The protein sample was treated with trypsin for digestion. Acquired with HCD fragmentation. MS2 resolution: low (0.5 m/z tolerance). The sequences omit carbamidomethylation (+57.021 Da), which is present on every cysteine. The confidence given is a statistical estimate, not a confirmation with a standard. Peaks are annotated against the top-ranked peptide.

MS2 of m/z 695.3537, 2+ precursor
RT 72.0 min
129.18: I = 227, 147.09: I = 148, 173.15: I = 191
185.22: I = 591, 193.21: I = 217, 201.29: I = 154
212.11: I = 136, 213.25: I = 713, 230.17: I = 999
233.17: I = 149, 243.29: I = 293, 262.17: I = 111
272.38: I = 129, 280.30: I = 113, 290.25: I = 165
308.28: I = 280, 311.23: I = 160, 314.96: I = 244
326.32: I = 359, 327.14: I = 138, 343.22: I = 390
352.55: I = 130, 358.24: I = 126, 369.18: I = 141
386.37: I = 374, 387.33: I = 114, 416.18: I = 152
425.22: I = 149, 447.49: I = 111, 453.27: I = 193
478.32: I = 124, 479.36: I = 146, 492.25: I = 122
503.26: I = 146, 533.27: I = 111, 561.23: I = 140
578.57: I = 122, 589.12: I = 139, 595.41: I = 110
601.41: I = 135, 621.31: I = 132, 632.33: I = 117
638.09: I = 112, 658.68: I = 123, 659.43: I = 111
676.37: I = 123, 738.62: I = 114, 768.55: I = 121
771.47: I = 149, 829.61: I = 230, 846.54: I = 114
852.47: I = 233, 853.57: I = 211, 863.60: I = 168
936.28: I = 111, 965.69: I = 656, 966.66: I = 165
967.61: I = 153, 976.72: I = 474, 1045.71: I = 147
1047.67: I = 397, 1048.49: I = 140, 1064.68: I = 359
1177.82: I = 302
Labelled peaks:
147.09 → y_1
386.37 → y_4
601.41 → y_6
829.61 → y_8
976.72 → y_9
1047.67 → y_10
638.09 → y_12^2
230.17 → b_2
343.22 → b_3
561.23 → b_5
676.37 → b_6
129.18 → y_1-H2O
212.11 → b_2-H2O
213.25 → b_2-NH3
326.32 → b_3-NH3
659.43 → b_6-NH3
771.47 → b_7-H2O
387.33 → y_4 iso1
1048.49 → y_10 iso1
Call: DNLAFDLNTPAAK
Probability correct: 99%
Modified residues: none; Formula: C61H96N16O21; Calculated monoisotopic mass: 1388.6936 Da; Explained intensity: 40%; Species: Deinococcus radiodurans; Neutral mass: 1388.693 Da; Order not fixed by the main ion series: N8-T9, P10-A12